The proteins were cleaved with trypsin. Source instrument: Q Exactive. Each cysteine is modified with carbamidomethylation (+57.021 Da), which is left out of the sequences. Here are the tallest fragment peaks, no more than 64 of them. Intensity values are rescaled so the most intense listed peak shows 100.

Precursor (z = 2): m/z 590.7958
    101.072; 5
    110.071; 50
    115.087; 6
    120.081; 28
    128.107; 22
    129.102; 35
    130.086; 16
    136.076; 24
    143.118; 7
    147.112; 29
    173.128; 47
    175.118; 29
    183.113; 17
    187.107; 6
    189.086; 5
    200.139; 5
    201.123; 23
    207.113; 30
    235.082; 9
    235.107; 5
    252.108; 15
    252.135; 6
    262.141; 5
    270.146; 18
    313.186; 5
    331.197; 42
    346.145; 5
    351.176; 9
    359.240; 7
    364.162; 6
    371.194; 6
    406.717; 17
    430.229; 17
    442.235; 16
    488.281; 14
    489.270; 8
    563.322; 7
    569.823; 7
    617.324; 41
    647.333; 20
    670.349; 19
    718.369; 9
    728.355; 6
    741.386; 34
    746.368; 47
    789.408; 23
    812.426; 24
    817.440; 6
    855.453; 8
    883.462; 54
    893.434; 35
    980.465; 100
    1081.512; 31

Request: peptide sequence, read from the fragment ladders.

The precursor is at m/z 590.7958, its charge is 2+, and its neutral mass is 1179.577 Da.

y ions read from the C-terminal end; the starting point is water plus a proton (19.018):
y1 175.118: +156.100 = R
y3 359.240: +184.122 = a gap consistent with A + L/I
y4 488.281: +129.041 = E
y5 617.324: +129.043 = E
y6 746.368: +129.044 = E
y7 893.434: +147.066 = F
y8 980.465: +87.031 = S
y9 1081.512: +101.047 = T
Last y ion to MH+: 99.07 = V

These steps get as far as VTSFEEE[gap 184.122]R, leaving the gaps open.

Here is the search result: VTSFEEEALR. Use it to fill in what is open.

184.122 Da is AL, whose residues add up to 184.121.
Total: 1179.577 Da calculated, 1179.577 Da from the precursor.

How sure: 0.99
Annotation:
- y1, 175.118
- y3, 359.240
- y4, 488.281
- y5, 617.324
- y6, 746.368
- y7, 893.434
- y8, 980.465
- y9, 1081.512
- b2, 201.123
- y6-H2O, 728.355
- b2-H2O, 183.113
- b3-H2O, 270.146
- a2, 173.128
- internal TS, 189.086
- internal SF-CO, 207.113
- internal SF, 235.107
- imm. F, 120.081